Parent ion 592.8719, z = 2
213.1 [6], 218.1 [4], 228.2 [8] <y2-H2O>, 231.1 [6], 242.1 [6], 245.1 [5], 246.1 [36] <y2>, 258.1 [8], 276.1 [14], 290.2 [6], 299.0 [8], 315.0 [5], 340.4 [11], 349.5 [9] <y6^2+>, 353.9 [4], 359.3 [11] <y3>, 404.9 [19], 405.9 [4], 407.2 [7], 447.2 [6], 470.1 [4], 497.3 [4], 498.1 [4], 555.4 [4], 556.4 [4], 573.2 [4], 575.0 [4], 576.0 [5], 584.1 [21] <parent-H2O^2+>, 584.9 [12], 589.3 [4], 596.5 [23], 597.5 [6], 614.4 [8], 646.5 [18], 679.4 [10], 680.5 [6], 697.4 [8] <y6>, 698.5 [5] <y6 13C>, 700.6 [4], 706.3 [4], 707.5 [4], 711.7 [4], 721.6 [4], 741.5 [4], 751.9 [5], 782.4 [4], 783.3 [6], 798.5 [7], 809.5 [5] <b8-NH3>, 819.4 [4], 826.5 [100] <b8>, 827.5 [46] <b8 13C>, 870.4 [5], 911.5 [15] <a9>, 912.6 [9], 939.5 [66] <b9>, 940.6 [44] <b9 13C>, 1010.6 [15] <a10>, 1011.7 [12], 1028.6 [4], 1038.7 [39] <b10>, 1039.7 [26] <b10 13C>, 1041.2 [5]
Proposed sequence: KNGSTPKLIVK (0.45); other (0.55)
Observed mass: 1183.729 Da

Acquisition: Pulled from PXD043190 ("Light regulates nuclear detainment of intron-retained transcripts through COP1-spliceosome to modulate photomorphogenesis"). Sample: Arabidopsis thaliana. Recorded for this sample: genotype: DCS6 overexpression (YFP tag); treatment: immunoprecipitation bait DCS6 (YFP tag). Protease for the digest: trypsin. The spectra come from Orbitrap Fusion, and fragmentation was by HCD. Fragments were measured at unit resolution, so match them within 0.5 m/z.